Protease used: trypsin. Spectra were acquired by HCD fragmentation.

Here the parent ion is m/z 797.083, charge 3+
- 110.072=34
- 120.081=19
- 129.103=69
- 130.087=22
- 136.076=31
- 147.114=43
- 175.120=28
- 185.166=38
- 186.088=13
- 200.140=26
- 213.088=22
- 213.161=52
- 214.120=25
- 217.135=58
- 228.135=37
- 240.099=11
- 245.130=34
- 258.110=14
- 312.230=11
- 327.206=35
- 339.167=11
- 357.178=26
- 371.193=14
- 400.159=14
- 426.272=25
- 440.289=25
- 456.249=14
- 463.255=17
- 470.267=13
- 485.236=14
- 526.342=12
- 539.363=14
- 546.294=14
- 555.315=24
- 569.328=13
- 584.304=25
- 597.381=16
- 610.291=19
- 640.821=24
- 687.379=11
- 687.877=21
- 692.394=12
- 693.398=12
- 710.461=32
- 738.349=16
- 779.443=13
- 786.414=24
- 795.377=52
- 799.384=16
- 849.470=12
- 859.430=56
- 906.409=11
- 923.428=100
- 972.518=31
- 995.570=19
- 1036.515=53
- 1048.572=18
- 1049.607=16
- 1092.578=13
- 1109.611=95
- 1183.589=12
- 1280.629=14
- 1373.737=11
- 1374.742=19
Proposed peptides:
1. KIGQVAIGGGGGNPFLGQQM(ox)STQK [99%]
Elemental formula: C102H169N31O33S | Calculated monoisotopic mass: 2388.2220 Da | Matched intensity: 47% | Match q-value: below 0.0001
Assignments:
mz,ion
120.081,imm. F
129.103,y1-H2O
130.087,y1-NH3
147.114,y1
228.135,int. IGG
463.255,y4
526.342,b5
546.294,y5-CH4SO
555.315,b13 2+
597.381,b6
610.291,y5
640.821,y11 2+
710.461,b7
738.349,y6
859.430,y8-CH4SO
906.409,y8-NH3
923.428,y8
972.518,y9-CH4SO
995.570,b12
1036.515,y9
1092.578,b13-NH3
1109.611,b13
1183.589,y10
1280.629,y11